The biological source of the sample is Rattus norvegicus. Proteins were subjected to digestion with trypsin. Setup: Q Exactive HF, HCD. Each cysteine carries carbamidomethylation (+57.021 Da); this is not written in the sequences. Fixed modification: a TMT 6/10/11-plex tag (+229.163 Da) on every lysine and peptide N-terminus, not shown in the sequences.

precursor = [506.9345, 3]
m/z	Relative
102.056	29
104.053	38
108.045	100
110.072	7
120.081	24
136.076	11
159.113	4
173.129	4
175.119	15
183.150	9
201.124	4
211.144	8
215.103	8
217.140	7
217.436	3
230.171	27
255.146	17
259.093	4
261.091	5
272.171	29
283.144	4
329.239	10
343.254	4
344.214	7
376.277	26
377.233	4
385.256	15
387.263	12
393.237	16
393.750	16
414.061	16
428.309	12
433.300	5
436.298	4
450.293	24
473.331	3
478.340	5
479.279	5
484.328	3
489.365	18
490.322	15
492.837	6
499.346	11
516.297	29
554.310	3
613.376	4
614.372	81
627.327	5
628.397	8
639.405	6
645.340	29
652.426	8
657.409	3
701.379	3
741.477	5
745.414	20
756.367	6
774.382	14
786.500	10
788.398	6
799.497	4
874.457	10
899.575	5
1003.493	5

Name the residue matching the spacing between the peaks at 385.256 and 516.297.
The step is 131.041; methionine (M) has residue mass 131.040 and matches it.

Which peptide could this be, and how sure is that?
1) VVADMEEMLPR [99%]

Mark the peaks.
* 102.056 = imm. E
* 104.053 = imm. M
* 175.119 = y1
* 183.150 = int(LP-CO)
* 211.144 = int(LP)
* 230.171 = cleaved tag
* 255.146 = y2-NH3
* 259.093 = int(EE)
* 261.091 = int(ME)
* 272.171 = y2
* 329.239 = b1
* 385.256 = y3
* 428.309 = b2
* 499.346 = b3
* 516.297 = y4
* 614.372 = b4
* 627.327 = y5-H2O
* 645.340 = y5
* 745.414 = b5
* 756.367 = y6-H2O
* 774.382 = y6
* 874.457 = b6
* 1003.493 = b7